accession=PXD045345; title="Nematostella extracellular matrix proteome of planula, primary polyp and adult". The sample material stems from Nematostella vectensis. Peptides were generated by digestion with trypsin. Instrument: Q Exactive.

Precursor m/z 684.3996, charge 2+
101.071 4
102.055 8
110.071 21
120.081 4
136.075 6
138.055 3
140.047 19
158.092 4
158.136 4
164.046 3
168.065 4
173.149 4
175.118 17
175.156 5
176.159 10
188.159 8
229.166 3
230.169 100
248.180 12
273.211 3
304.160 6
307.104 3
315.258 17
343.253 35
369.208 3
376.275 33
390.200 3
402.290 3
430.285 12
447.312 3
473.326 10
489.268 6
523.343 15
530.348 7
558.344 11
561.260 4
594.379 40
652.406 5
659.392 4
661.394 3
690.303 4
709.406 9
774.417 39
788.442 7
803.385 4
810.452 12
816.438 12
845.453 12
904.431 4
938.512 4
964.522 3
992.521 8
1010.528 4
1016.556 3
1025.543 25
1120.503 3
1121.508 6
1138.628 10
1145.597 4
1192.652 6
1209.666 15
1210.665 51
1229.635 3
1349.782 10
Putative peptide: (+229.16)-LSQTDAFK(+229.16)
Probability correct: 0.99
Other candidates: none close
PTMs: a TMT 6/10/11-plex tag on the N-terminus and a TMT 6/10/11-plex tag on K8
Elemental formula: C56[13C]8H104N12[15N]2O18
Calculated monoisotopic mass: 1366.7862 Da
Share of listed intensity explained: 55%
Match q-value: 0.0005
Protein's organism: Nematostella vectensis
Observed mass: 1366.785 Da
Residues the ladder does not order: none
Peaks accounted for: 101.071: immonium Q, 120.081: immonium F, 230.169: intact tag, 315.258: a1, 343.253: b1, 376.275: y1, 402.290: a2, 430.285: b2, 523.343: y2, 530.348: a3, 558.344: b3, 594.379: y3, 659.392: b4, 709.406: y4, 774.417: b5, 810.452: y5, 845.453: b6, 938.512: y6, 964.522: a7, 992.521: b7, 1025.543: y7